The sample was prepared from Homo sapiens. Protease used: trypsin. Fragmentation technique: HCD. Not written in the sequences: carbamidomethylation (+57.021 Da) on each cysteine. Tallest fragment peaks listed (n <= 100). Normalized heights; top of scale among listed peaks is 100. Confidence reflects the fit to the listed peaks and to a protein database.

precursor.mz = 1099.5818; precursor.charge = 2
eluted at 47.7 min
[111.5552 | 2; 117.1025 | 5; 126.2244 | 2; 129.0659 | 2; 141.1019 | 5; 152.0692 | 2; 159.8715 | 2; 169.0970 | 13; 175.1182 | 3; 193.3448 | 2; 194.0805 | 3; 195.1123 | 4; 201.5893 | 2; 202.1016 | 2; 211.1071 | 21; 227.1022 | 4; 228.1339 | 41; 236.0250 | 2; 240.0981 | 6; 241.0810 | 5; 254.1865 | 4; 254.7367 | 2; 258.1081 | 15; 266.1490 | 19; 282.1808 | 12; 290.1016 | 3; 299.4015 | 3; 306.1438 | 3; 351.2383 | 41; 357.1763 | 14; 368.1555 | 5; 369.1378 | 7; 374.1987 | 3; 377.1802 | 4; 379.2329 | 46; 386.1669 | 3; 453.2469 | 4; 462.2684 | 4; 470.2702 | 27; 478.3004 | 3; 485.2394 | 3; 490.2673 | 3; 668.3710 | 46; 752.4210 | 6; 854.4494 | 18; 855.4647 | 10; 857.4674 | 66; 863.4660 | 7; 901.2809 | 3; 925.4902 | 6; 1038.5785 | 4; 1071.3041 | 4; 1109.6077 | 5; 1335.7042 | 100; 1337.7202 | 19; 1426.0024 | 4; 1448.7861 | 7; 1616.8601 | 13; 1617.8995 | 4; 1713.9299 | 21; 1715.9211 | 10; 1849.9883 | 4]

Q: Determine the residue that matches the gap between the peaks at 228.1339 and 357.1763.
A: Spacing 129.0424 -> glutamate (E), residue mass 129.0426.

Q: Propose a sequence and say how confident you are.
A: VQEQPPAIPEALAWPTPPTR 0.99

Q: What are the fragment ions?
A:
- internal PA-CO, 141.1019
- internal PA, 169.0970
- y1, 175.1182
- internal PP, 195.1123
- b2-NH3, 211.1071
- internal PE, 227.1022
- b2, 228.1339
- internal QE-H2O, 240.0981
- internal QE, 258.1081
- internal PPA, 266.1490
- internal PAI, 282.1808
- b3, 357.1763
- internal QEQ-H2O, 368.1555
- internal PPAI, 379.2329
- internal QEQ, 386.1669
- y4-NH3, 453.2469
- y4, 470.2702
- b4, 485.2394
- y6, 668.3710
- y7, 854.4494
- y16²⁺, 857.4674
- b8, 863.4660
- y8, 925.4902
- y9, 1038.5785
- y10, 1109.6077
- y12, 1335.7042
- y13, 1448.7861
- y16, 1713.9299

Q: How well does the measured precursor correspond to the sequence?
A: The calculated m/z comes out at 1099.5839, for an error of -1.9 ppm.

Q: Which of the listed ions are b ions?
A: b2, b3, b4 and b8.

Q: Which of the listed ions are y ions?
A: y1, y4, y6, y7, y8, y9, y10, y12, y13 and y16.

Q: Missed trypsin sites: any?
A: None were missed.